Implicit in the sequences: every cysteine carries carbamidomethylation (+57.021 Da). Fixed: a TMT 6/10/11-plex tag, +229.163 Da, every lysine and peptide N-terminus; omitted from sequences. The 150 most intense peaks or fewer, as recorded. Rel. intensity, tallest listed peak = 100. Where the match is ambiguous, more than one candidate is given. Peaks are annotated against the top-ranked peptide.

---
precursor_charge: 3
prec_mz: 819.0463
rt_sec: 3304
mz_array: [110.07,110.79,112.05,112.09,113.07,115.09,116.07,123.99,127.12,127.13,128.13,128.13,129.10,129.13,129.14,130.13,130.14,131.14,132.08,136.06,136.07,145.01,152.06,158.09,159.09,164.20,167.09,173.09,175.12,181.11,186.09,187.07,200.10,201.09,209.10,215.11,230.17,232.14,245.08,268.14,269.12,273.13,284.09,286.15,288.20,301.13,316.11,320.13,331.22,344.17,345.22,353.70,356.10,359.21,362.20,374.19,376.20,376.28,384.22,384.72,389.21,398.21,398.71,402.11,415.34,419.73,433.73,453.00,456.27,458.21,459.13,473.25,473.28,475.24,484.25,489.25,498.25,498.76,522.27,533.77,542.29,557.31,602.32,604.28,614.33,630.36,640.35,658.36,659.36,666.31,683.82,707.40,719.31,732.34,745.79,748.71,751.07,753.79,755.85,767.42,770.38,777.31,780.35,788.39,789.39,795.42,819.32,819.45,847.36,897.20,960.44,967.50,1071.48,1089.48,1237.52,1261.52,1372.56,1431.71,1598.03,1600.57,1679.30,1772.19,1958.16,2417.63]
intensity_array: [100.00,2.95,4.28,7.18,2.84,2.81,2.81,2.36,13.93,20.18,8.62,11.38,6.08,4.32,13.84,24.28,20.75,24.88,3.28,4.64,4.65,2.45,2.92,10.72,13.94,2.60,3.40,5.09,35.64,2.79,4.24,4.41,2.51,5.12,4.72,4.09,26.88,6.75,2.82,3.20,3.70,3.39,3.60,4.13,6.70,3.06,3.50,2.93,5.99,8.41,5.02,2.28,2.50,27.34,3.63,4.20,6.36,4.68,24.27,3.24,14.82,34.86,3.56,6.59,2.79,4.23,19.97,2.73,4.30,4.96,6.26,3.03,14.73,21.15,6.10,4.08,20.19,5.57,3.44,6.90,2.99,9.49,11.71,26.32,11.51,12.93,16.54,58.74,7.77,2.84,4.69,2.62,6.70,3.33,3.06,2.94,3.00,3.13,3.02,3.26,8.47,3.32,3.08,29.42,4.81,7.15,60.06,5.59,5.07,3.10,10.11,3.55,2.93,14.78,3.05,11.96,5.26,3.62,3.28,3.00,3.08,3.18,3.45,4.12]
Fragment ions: 175.12 y1+, 473.28 y4+, 602.32 y5+, 788.39 y7+, 960.44 y9+, 1089.48 y10+, 1261.52 y12+, 359.21 b1+, 456.27 b2+, 557.31 b3+, 658.36 b4+, 795.42 b5+, 398.21 b5++, 433.73 b6++, 498.25 b7++, 533.77 b8++, 683.82 b11++, 158.09 y1-NH3+, 286.15 y2-NH3+, 770.38 y7-H2O+, 1372.56 y13-NH3+, 640.35 b4-H2O+, 389.21 b5-H2O++, 489.25 b7-H2O++, 331.22 a1+, 630.36 a4+, 767.42 a5+, 173.09 internal AE-CO, 181.11 internal HA-CO, 186.09 internal QG, 187.07 internal EG, 200.10 internal AQ, 201.09 internal AE, 209.10 internal HA, 245.08 internal DE, 316.11 internal GEE, 110.07 immonium H, 112.09 immonium R-NH3, 230.17 cleaved tag, 127.12 reporter, 127.13 reporter, 128.13 reporter, 128.13 reporter, 129.13 reporter, 129.14 reporter, 130.13 reporter, 130.14 reporter, 131.14 reporter, 398.71 b5++ M+1, 498.76 b7++ M+1, 659.36 b4+ M+1, 789.39 y7+ M+1
Proposed sequence: EPTTHAEAQGDEGDGEEGLQR [0.99]
Formula: C96[13C]4H156N29[15N]O42; Theoretical neutral mass: 2454.1098 Da; Protein's organism: Homo sapiens; Neutral mass: 2454.117 Da; Residues the ladder does not order: G10-D11, G13-D14, G15-E16, G18-Q20

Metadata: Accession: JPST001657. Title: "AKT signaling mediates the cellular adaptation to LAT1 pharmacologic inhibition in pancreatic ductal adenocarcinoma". Species of origin: Homo sapiens. The sample: strain: MIA PaCa-2; material: cells. Digestion enzyme: trypsin. The measurements were made on Q Exactive.